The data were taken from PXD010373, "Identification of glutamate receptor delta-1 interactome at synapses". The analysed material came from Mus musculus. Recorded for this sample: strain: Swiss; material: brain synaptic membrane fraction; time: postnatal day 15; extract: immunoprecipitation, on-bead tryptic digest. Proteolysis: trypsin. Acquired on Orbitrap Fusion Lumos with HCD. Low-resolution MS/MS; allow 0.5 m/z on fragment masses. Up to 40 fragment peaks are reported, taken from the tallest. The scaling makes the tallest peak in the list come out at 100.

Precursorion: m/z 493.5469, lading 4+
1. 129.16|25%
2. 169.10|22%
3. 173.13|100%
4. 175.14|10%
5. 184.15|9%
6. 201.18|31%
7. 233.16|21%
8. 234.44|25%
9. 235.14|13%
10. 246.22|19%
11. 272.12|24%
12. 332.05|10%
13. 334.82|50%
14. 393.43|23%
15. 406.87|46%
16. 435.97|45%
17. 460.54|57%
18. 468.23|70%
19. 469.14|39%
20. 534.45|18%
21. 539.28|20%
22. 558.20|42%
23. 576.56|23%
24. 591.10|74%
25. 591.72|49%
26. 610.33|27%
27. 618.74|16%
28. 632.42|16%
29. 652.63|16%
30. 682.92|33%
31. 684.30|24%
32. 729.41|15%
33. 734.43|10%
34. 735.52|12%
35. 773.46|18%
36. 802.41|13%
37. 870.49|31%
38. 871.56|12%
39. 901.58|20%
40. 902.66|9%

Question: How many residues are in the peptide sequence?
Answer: Its length is 18 residues.

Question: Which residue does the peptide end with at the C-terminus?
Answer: The residue is arginine (R).

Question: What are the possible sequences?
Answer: SLVAHRVPLKPYAAPVPR - very high

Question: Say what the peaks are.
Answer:
173.13,a(2)
175.14,y(1)
201.18,b(2)
272.12,y(2)
435.97,y(8) 2+
468.23,y(4)
534.45,y(14) 3+ or b(15) 3+
539.28,y(5)
558.20,y(15) 3+
591.10,y(16) 3+ or b(11)-H2O 2+
610.33,y(6)
773.46,y(7)
870.49,y(8)
871.56,y(8) iso1

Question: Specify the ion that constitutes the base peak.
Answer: The annotation at m/z 173.13 is a(2), which stands for the first 2 residues (SL), charge 1+, minus CO.